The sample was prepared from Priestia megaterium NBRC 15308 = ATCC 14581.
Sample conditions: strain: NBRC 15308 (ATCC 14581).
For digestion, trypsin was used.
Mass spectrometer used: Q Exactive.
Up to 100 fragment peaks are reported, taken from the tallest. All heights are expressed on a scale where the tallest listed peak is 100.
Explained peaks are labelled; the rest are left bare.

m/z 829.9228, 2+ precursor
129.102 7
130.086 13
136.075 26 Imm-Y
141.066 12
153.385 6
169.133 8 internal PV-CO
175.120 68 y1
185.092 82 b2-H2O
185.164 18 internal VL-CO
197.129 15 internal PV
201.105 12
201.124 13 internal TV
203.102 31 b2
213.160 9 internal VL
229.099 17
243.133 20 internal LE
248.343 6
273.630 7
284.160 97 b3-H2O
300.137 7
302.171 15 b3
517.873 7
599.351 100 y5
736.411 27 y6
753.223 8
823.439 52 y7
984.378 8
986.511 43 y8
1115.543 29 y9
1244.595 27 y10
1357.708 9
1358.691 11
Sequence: TTVLEEYSHPVLDR [99%]
Modified residues: none; Elemental formula: C73H115N19O25; Precursor error: -0.1 ppm; Bond coverage: 9 of 13; Protein: UDP-N-acetylglucosamine 2-epimerase (non-hydrolyzing) (BG04_3438, A0A0B6AKQ8); Residues: 184-197; Taxon: Priestia megaterium; Precursor neutral mass: 1657.831 Da